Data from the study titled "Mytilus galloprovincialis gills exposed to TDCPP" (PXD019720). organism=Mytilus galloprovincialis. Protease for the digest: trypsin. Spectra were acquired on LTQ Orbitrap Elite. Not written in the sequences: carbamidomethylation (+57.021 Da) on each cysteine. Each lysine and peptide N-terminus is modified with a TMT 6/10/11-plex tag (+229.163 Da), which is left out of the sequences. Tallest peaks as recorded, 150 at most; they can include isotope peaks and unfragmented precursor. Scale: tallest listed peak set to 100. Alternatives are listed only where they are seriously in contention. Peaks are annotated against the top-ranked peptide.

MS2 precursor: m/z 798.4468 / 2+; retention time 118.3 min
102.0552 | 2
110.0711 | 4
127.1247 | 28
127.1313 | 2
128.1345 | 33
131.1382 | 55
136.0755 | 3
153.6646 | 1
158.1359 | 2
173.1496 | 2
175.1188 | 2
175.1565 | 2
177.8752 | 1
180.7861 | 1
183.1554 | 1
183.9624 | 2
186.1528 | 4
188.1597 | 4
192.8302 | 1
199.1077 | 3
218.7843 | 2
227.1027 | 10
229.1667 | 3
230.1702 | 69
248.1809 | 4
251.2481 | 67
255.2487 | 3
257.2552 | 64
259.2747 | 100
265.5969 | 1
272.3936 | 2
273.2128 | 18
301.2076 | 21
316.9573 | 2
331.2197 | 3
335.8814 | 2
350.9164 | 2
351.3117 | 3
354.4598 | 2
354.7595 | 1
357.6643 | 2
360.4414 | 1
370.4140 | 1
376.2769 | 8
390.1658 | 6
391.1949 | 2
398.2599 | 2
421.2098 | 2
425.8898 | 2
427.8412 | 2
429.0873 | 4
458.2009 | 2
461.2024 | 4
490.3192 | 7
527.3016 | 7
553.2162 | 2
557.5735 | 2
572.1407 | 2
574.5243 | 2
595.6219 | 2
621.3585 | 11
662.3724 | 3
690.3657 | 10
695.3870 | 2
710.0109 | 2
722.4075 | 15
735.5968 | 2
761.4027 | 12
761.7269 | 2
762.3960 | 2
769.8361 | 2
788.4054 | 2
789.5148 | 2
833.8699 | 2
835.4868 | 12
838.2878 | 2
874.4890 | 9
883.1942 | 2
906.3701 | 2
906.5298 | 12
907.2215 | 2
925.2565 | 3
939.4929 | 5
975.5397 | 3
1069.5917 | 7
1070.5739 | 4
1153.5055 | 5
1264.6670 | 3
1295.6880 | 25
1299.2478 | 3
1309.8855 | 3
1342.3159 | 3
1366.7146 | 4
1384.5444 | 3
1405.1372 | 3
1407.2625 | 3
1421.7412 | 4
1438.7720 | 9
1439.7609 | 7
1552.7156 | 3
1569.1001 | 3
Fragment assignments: 376.2769 = y(1) | 490.3192 = y(2) | 621.3585 = y(3) | 722.4075 = y(4) | 835.4868 = y(5) | 906.5298 = y(6) | 1069.5917 = y(7) | 1295.6880 = y(9) | 301.2076 = b(1) | 398.2599 = b(2) | 527.3016 = b(3) | 690.3657 = b(4) | 761.4027 = b(5) | 874.4890 = b(6) | 975.5397 = b(7) | 273.2128 = a(1) | 662.3724 = a(4) | 390.1658 = int(PEY) | 461.2024 = int(PEYA) | 102.0552 = Imm-E | 136.0755 = Imm-Y | 230.1702 = intact tag | 127.1247 = reporter ion | 127.1313 = reporter ion | 128.1345 = reporter ion | 131.1382 = reporter ion
Call: APEYALTMNK [confident]
Modified residues: only the fixed ones
Chemical formula: C66[13C]8H120N14[15N]2O20S
Backbone bonds with an ion: 9 of 9
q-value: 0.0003